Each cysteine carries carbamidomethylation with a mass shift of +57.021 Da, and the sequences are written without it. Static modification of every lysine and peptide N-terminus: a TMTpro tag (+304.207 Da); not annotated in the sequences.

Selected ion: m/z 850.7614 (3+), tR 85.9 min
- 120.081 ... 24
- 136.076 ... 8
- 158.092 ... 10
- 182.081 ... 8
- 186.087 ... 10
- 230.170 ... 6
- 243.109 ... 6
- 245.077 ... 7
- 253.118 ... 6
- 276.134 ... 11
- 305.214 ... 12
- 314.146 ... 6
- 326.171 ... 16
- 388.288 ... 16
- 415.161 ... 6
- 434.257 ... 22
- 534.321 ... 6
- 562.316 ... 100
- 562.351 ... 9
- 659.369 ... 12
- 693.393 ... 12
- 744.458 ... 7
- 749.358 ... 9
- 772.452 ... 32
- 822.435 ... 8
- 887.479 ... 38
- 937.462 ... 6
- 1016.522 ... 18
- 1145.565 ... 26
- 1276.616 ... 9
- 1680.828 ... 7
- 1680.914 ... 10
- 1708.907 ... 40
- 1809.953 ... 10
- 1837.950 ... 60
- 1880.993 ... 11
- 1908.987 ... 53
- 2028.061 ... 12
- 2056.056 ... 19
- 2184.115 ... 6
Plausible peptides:
1) EQPLDEEMKEAFQNAY | 99%
Modified residues: only the fixed ones | Elemental formula: C100[13C]14H174N22[15N]4O37S | Intensity explained: 93% | Bond coverage: 15 of 15 | Protein match: Sodium/potassium-transporting ATPase subunit alpha-3 (Atp1a3, P06687) | Residues: 517-532 | Species: Rattus norvegicus | Observed mass: 2549.262 Da | Stretches of unproven order: none
Annotated peaks: 120.08 [imm F]; 136.08 [imm Y]; 158.09 [int(NA-CO)]; 182.08 [y1]; 186.09 [int(NA)]; 243.11 [int(QN)]; 245.08 [int(DE)]; 253.12 [y2]; 276.13 [int(FQ)]; 305.21 [whole tag]; 314.15 [int(QNA)]; 326.17 [int(PLD)]; 434.26 [b1]; 534.32 [a2]; 562.32 [b2]; 562.35 [int(KE)]; 659.37 [b3]; 693.39 [int(EMK)]; 744.46 [a4]; 772.45 [b4]; 822.44 [int(EEMK)]; 887.48 [b5]; 1016.52 [b6]; 1145.57 [b7]; 1276.62 [b8]; 1680.91 [a9]; 1708.91 [b9]; 1809.95 [a10]; 1837.95 [b10]; 1880.99 [a11]; 1908.99 [b11]; 2028.06 [a12]; 2056.06 [b12]; 2184.12 [b13]

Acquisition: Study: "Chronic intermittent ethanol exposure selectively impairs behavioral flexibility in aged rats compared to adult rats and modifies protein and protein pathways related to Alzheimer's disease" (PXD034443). This one is from Rattus norvegicus. Experimental condition: material: hippocampus; time: young adult (8 weeks old at start); tmt mix: ethanol gavage and water gavage rats; fraction: 14. Proteolysis was carried out with trypsin. Measurements were performed with Q Exactive HF as the instrument.